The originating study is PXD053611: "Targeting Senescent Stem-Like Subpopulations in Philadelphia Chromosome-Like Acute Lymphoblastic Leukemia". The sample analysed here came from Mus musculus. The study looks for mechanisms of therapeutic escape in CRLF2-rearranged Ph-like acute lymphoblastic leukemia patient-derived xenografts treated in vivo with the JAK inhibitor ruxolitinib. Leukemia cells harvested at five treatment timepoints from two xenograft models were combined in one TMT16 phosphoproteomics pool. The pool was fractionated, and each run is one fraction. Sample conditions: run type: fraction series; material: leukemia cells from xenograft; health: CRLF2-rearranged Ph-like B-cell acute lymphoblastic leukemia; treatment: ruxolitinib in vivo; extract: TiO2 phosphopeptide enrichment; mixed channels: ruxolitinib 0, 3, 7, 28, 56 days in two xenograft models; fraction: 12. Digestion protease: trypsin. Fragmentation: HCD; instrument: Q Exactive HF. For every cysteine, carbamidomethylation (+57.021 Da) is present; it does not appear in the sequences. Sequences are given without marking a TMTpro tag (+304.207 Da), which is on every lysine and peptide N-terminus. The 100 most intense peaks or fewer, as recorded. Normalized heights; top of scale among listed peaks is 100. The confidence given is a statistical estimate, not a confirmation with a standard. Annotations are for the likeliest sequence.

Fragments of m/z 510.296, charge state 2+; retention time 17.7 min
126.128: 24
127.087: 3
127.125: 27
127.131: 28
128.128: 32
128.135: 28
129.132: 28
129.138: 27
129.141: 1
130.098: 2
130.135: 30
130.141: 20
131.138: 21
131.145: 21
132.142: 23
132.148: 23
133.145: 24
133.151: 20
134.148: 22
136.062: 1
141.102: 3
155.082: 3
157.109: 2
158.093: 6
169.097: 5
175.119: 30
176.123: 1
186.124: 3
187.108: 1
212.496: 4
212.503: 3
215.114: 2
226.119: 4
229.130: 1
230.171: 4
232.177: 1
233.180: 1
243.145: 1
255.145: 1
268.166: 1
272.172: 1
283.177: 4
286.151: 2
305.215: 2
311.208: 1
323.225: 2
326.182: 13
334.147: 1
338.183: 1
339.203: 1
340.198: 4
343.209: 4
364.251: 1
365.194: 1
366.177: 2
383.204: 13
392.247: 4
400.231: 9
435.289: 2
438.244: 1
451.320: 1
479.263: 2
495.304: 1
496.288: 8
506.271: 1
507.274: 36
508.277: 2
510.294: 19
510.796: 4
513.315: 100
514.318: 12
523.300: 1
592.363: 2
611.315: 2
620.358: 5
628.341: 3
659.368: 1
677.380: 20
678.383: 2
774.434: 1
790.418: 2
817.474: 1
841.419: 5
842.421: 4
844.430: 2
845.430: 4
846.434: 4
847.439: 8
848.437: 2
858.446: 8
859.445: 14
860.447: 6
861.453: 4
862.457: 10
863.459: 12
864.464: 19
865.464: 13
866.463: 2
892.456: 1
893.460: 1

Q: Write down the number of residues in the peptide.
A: Residues: 7.

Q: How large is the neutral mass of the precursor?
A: Subtract 1.00728 from the m/z and multiply the result by 2: 1018.577 Da.

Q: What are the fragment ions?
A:
- tag reporter, 126.128
- int. GP-CO, 127.087
- tag reporter, 127.125
- tag reporter, 127.131
- tag reporter, 128.128
- tag reporter, 128.135
- tag reporter, 129.132
- tag reporter, 129.138
- tag reporter, 129.141
- tag reporter, 130.135
- tag reporter, 130.141
- tag reporter, 131.138
- tag reporter, 131.145
- tag reporter, 132.142
- tag reporter, 132.148
- tag reporter, 133.145
- tag reporter, 133.151
- tag reporter, 134.148
- int. PA-CO, 141.102
- int. GP, 155.082
- y1-H2O, 157.109
- y1-NH3, 158.093
- int. PA, 169.097
- y1, 175.119
- y1 M+1, 176.123
- int. GPA, 226.119
- y2-NH3, 229.130
- int. IGP, 268.166
- whole tag, 305.215
- y3-NH3, 326.182
- int. IGPA, 339.203
- y3, 343.209
- a1, 364.251
- y4-NH3, 383.204
- b1, 392.247
- y4, 400.231
- y5-NH3, 496.288
- b2, 507.274
- b2 M+1, 508.277
- precursor(2+), 510.294
- precursor(2+) M+1, 510.796
- y5, 513.315
- y5 M+1, 514.318
- a3, 592.363
- y6-NH3, 611.315
- b3, 620.358
- y6, 628.341
- b4-H2O, 659.368
- b4, 677.380
- b4 M+1, 678.383
- b5, 774.434

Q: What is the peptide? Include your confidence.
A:
#1 SDIGPAR: almost certain, 99%